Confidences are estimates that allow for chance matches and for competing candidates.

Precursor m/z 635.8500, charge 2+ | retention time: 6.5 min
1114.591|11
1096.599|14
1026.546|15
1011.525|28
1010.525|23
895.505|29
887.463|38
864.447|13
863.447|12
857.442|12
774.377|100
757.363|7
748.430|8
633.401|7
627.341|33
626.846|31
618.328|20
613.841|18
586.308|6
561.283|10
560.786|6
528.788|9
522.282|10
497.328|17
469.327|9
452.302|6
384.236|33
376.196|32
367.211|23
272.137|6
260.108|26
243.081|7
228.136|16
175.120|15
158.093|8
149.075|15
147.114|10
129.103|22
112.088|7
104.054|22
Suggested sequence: VQRIPATESGGR
How sure: 99%
Other candidates: n/a
Theoretical neutral mass: 1269.6789 Da; Matched intensity: 58%; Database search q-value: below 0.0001; Taxon: Acididesulfobacillus acetoxydans; Neutral mass: 1269.685 Da; Order not shown by the fragments: V1-Q2, P5-E8, S9-G11
Fragment ions: 175.120: y1; 376.196: y4; 774.377: y8; 887.463: y9; 522.282: y10^2; 228.136: b2; 384.236: b3; 497.328: b4; 895.505: b8; 158.093: y1-17; 272.137: y3-17; 1026.546: y10-17; 367.211: b3-17; 469.327: a4; 626.846: precursor-18^2; 627.341: precursor-17^2; 112.088: imm(R-17)

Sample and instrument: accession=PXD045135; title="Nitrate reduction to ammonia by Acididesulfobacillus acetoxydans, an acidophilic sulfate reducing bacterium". This one is from Acididesulfobacillus acetoxydans. Recorded for this sample: strain: DSM 29876; material: cells; medium: anoxic basal medium with glycerol and yeast extract; time: mid-exponential phase; treatment: sulfate as electron acceptor (20 mM sulfate). Digestion was done with trypsin. The mass spectrometer used was Orbitrap Exploris 480, with HCD as the fragmentation method.